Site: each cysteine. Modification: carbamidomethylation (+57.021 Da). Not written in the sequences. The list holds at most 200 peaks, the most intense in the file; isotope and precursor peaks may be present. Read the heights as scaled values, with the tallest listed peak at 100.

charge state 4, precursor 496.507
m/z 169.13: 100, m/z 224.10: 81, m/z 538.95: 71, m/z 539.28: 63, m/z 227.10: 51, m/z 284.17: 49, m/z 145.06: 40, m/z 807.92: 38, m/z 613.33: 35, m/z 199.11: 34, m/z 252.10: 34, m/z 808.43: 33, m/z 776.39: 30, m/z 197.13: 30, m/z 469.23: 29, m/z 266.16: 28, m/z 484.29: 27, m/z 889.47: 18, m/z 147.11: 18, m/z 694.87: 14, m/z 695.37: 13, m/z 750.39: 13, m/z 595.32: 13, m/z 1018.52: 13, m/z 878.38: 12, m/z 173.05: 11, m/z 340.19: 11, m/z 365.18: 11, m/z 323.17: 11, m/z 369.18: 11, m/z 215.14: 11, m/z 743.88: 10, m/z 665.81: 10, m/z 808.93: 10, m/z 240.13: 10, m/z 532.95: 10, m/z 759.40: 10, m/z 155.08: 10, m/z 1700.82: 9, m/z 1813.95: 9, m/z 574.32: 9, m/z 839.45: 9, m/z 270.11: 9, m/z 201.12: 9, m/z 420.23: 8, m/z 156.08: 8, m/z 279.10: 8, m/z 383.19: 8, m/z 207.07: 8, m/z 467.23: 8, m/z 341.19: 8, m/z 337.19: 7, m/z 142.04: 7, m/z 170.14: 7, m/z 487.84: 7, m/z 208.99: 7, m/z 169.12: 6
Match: DGPVPELEKELYETVHK - secure
Monoisotopic mass: 1981.9997 Da; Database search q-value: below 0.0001; Protein match: Uncharacterized protein (O52949); Species: Bacillus subtilis; Order not shown by the fragments: D1-G2, L7-K9, T14-V15
Labelled peaks: 145.06 is a(2), 147.11 is y(1), 155.08 is int. GP, 169.13 is int. PV-CO, 170.14 is int. PV-CO M+1, 173.05 is b(2), 197.13 is int. PV, 199.11 is int. PE-CO, 201.12 is int. TV, 227.10 is int. PE, 252.10 is b(3)-H2O, 266.16 is y(2)-H2O, 270.11 is b(3), 284.17 is y(2), 340.19 is int. PEL, 369.18 is b(4), 467.23 is int. ETVH, 469.23 is int. PELE, 484.29 is y(4), 538.95 is y(13)+++, 539.28 is y(13)+++ M+1, 595.32 is y(5)-H2O, 613.33 is y(5), 694.87 is y(11)++, 695.37 is y(11)++ M+1, 750.39 is y(12)-H2O++, 759.40 is y(12)++, 776.39 is y(6), 807.92 is y(13)++, 808.43 is y(13)++ M+1, 808.93 is y(13)++ M+2, 889.47 is y(7), 1018.52 is y(8)

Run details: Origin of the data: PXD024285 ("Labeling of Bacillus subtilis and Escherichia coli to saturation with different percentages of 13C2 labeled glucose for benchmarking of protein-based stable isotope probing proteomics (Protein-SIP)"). Organisms in this study: Escherichia coli and Bacillus subtilis subsp. subtilis 6051-HGW. enzyme=trypsin. These are HCD spectra acquired on Q Exactive Plus.